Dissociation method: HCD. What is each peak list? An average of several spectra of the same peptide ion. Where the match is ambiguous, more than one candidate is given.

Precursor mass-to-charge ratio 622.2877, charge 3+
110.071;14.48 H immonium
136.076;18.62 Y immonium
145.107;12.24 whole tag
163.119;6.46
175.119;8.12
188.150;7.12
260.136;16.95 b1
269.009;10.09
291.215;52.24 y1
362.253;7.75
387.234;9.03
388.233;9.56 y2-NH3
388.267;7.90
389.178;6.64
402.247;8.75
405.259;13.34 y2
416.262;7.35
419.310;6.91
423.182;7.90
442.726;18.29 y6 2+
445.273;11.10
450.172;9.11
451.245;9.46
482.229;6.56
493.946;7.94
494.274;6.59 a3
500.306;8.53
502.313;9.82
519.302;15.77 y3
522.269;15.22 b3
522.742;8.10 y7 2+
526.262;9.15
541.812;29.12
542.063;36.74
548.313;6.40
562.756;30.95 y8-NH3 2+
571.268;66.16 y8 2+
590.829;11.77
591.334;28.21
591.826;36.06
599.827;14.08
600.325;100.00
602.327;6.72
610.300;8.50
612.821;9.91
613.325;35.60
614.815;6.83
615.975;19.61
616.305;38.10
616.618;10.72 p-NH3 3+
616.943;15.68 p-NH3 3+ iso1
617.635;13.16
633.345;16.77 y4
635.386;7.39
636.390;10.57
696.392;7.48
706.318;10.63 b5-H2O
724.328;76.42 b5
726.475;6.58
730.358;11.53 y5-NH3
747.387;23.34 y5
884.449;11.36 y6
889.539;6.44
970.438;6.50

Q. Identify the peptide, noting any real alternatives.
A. (itraq4)-DVYSDPC(cam)HNNNNK(itraq4)
How sure: 99%

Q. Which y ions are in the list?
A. y1, y2, y3, y4, y5, y6, y7 and y8.

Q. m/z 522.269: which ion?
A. Identity of m/z 522.269: b3 - the first 3 residues (DVY), charge 1+.

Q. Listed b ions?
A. b1, b3 and b5.